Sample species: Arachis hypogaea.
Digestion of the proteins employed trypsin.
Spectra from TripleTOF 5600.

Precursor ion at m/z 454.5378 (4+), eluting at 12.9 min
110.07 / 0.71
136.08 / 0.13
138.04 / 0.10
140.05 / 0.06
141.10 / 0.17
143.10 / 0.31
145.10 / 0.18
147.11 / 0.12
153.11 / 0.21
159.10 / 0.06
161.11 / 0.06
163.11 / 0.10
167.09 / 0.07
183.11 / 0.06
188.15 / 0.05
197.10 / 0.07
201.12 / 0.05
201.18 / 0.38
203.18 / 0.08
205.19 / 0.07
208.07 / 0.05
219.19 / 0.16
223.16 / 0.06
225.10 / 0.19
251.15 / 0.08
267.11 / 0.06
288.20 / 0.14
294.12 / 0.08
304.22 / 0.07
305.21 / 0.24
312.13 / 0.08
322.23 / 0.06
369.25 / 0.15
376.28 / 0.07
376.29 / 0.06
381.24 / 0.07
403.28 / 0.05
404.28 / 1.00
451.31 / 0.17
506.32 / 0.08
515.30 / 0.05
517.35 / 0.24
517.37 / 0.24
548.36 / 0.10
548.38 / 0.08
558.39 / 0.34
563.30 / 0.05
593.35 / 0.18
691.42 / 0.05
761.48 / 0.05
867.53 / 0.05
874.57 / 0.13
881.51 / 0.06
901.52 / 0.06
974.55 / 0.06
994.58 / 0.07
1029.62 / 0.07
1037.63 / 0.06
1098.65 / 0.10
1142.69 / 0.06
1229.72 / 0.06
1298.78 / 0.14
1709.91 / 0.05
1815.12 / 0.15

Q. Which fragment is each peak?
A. imm H 110.07; int(SSH-H2O) 294.12; int(SSH) 312.13; a1 376.28; y4(2+) 381.24; b1 404.28; y1 451.31; y6(2+) 506.32; b2 517.37; y2 548.38; y8(2+) 593.35; y4 761.48; y5 874.57; y7 1098.65; y9 1298.78; parent 1815.12

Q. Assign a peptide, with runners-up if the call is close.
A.
1. [iTRAQ8plex]-VILSSHLGRPK[iTRAQ8plex] [99%]

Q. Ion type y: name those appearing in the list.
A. y1, y2, y4, y5, y6, y7, y8 and y9.

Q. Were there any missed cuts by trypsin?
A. No missed cleavages.

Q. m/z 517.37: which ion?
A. That's b2 at m/z 517.37, in other words the first 2 residues (VI), charge 1+.

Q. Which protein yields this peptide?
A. Phosphoglycerate kinase (Ahy_B08g090730, A0A444Y0K3), residues 141 to 151 (not unique: other genes encoding it, 1).